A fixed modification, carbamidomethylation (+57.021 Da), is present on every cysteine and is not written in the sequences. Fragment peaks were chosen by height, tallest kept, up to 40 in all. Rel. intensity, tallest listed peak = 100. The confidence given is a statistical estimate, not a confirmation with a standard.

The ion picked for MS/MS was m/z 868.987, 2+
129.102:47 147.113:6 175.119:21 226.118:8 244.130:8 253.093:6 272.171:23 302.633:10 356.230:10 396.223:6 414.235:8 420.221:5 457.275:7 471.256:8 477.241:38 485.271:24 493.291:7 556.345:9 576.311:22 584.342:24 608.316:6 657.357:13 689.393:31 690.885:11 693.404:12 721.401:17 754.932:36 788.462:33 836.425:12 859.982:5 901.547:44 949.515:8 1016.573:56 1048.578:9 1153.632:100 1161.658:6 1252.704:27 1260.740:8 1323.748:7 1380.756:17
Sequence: LDKGAVHDIVLVGGSTR
P(correct): 99%
Could also be: none found
Modifications: none; Molecular formula: C75H129N23O24; Intensity explained: 83%; Bond coverage: 13 of 16; Protein match: Heat shock 70 kDa protein 4 (EmuJ_001085400, A0A068YEZ5); Location: 327-343; Taxon: Echinococcus multilocularis; Measured neutral mass: 1735.959 Da
Annotation: 175.119 (y1), 244.130 (internal DK), 253.093 (internal HD), 356.230 (internal KGAV), 396.223 (b4-H2O), 414.235 (b4), 420.221 (y4), 457.275 (a5), 477.241 (y5), 485.271 (b5), 556.345 (a6), 576.311 (y6), 584.342 (b6), 689.393 (y7), 690.885 (y14++), 693.404 (a7), 721.401 (b7), 754.932 (y15++), 788.462 (y8), 836.425 (b8), 859.982 (precursor-H2O++), 901.547 (y9), 949.515 (b9), 1016.573 (y10), 1048.578 (b10), 1153.632 (y11), 1161.658 (b11), 1252.704 (y12), 1260.740 (b12), 1323.748 (y13), 1380.756 (y14)

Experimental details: The analysed material came from Echinococcus multilocularis. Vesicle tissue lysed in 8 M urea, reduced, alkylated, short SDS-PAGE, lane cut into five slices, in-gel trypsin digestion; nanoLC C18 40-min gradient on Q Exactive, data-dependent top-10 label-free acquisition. Sample details: material: metacestode vesicle tissue; method: nanoLC C18, Q Exactive, data-dependent label-free. The digest was prepared with trypsin. Fragmentation used: HCD.